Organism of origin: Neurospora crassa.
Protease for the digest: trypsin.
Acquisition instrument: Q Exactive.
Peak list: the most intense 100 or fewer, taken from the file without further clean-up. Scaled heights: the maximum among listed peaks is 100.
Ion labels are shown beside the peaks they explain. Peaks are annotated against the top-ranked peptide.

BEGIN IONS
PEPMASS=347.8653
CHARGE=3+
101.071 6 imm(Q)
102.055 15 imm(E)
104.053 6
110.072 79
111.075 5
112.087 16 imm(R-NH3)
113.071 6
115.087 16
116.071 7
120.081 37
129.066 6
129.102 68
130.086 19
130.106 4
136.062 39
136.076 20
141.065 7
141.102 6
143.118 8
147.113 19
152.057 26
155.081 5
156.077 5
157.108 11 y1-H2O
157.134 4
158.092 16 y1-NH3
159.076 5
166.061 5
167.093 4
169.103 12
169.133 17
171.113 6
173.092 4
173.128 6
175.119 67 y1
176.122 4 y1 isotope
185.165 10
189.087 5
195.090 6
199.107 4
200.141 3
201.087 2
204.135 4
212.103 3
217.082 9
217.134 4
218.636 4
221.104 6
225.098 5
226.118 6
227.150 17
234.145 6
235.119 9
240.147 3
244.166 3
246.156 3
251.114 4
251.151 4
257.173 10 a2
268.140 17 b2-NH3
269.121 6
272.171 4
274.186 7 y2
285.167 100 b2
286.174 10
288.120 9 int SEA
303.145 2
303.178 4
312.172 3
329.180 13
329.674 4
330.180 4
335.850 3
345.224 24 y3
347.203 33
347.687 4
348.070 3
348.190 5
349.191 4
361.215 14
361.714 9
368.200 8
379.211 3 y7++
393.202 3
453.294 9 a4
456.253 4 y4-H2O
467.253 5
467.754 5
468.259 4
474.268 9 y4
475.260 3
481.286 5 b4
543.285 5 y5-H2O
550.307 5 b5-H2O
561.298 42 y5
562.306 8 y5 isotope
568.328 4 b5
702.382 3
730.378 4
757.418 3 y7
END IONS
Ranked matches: {"RQPVSEAVR": 0.99}
Molecular formula: C43H76N16O14; Precursor error: +1.3 ppm; Share of listed intensity explained: 35%; Source protein: Triacylglycerol lipase (NCU02148, Q7SER8); Taxon: Neurospora crassa